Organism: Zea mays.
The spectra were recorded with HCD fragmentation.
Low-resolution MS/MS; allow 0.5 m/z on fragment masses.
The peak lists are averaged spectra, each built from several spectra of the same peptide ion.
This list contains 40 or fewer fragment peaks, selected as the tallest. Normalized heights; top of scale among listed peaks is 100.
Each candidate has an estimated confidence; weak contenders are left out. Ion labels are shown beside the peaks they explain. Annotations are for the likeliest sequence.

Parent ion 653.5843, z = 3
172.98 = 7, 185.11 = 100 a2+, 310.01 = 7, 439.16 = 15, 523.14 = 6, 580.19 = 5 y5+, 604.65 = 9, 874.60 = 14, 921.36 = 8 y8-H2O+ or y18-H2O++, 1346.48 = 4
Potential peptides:
- VIGDGGDPDGHDDEDDGHH: uncertain, 60%
- another sequence or form: uncertain, 40%